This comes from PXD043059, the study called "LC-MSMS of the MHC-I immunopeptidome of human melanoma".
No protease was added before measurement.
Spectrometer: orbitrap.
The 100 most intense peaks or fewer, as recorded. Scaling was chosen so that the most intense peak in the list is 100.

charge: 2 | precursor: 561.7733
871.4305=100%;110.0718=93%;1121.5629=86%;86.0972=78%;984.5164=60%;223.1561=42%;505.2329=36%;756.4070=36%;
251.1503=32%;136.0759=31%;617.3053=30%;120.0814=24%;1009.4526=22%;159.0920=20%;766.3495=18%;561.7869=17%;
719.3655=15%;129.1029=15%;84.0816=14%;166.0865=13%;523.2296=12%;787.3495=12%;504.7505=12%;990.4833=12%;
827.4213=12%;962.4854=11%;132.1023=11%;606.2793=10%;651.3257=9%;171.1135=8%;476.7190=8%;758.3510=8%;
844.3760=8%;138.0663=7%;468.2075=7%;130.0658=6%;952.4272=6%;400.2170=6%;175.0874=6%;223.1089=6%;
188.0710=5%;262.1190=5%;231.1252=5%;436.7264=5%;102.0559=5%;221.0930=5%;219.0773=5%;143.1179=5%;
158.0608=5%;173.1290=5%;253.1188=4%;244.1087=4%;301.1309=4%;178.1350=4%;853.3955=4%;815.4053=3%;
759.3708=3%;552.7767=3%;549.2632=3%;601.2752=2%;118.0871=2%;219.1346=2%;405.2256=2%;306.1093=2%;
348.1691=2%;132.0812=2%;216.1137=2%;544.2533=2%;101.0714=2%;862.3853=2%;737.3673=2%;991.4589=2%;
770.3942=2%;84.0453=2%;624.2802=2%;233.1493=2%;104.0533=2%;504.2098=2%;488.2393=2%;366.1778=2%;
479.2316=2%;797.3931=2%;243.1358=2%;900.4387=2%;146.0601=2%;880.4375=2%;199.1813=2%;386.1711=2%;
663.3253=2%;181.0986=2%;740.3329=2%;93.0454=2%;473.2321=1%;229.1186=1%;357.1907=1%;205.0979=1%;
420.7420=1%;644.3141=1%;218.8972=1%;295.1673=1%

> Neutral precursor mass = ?
Take the m/z, subtract 1.00728, multiply what remains by 2, and you get 1121.532 Da.

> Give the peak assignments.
{"166.0865": "y1 +F", "223.1089": "y2 +G", "386.1711": "y3 +Y", "523.2296": "y4 +H", "262.1190": "y4++", "651.3257": "y5 +K", "766.3495": "y6 +D", "952.4272": "y7 +W", "476.7190": "y7++", "1009.4526": "y8 +G", "505.2329": "y8++", "171.1135": "b2 +IG", "357.1907": "b3 +W", "737.3673": "b6 +DKH", "900.4387": "b7 +Y", "479.2316": "b8++ +G", "205.0979": "y2-H2O", "468.2075": "y7-NH3++", "719.3655": "b6-H2O", "143.1179": "a2", "544.2533": "internal DKHY", "84.0816": "imm. K-NH3", "86.0972": "imm. L/I", "110.0718": "imm. H", "120.0814": "imm. F", "136.0759": "imm. Y", "159.0920": "imm. W"}

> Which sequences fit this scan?
#1 IGWDKHYGF - near certain

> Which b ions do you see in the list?
b2, b3, b6, b7 and b8.

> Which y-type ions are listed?
y1, y2, y3, y4, y5, y6, y7 and y8.

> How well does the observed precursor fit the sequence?
The calculated m/z equals 561.7720; accordingly, the error equals +2.3 ppm.

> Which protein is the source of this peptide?
Proteasome subunit alpha type-4 (PSMA4, P25789), residues 137 to 145.